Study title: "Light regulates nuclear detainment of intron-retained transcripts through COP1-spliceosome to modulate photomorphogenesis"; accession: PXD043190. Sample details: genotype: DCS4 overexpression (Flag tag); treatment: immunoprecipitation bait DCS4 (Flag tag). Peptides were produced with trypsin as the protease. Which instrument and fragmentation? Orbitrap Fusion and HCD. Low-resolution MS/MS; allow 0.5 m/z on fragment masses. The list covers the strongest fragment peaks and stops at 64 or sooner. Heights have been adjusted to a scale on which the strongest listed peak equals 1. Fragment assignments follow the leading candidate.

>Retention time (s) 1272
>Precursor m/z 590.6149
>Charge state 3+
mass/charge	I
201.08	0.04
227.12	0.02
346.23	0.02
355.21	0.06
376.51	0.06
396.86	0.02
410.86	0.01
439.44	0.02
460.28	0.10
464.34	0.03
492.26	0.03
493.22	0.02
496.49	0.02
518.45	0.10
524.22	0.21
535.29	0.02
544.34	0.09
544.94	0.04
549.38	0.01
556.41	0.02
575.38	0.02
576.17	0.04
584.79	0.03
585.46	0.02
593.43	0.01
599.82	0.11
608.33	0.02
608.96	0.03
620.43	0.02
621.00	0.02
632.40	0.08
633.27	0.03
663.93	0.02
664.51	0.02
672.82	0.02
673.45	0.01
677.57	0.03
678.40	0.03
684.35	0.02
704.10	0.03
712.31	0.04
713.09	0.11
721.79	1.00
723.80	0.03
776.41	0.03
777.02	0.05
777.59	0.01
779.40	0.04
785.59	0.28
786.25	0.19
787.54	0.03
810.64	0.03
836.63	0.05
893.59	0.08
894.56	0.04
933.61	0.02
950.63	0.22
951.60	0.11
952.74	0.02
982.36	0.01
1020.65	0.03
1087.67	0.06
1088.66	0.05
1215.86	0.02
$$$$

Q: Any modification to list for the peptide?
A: None.

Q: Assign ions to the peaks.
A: 201.08 -> b2 | 346.23 -> y4 | 460.28 -> y5 | 524.22 -> y16+++ | 544.34 -> y12++ | 575.38 -> y6 | 608.33 -> y13++ | 632.40 -> y7 | 633.27 -> y7 iso1 | 713.09 -> b14++ | 721.79 -> y15++ | 779.40 -> y8 | 785.59 -> y16++ | 836.63 -> y9 | 893.59 -> y10 | 894.56 -> y10 iso1 | 950.63 -> y11 | 951.60 -> y11 iso1 | 1087.67 -> y12 | 1088.66 -> y12 iso1

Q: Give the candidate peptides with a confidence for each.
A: TVKPEQHGGGFGDNGGGR, probability 99%

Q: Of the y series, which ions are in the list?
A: y4, y5, y6, y7, y8, y9, y10, y11, y12, y13, y15 and y16.

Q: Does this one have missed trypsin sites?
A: Missed cleavages: none.

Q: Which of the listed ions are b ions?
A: b2 and b14.

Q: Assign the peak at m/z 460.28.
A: Ion: y5. m/z: 460.28. Corresponds to the last 5 residues (NGGGR), charge 1+.